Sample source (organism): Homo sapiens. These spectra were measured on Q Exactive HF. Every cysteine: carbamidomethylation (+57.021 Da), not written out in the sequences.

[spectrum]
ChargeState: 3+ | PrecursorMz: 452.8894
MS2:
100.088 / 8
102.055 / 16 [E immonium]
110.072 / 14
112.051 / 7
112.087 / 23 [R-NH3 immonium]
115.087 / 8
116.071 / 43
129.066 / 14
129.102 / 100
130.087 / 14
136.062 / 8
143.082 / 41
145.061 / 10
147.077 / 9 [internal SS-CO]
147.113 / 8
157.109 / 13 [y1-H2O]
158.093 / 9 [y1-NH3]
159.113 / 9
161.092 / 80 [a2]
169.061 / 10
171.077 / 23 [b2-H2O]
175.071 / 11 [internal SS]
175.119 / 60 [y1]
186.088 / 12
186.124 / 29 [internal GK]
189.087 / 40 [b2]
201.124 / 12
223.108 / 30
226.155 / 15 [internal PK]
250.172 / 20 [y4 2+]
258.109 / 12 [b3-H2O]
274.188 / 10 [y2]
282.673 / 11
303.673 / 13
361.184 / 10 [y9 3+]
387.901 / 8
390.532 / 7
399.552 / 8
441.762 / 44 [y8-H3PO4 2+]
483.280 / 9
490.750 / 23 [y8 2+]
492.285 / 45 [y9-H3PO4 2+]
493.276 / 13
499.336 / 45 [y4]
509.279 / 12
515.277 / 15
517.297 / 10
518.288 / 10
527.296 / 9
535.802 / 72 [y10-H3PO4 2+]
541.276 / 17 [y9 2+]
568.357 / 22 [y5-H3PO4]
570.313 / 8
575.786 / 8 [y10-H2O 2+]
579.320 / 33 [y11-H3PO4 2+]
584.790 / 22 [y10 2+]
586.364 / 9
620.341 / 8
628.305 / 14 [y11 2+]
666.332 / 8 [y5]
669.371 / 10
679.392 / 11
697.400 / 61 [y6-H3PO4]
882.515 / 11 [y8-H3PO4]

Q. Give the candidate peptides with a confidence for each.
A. TSSTGKES(+79.97)PKVR - 0.99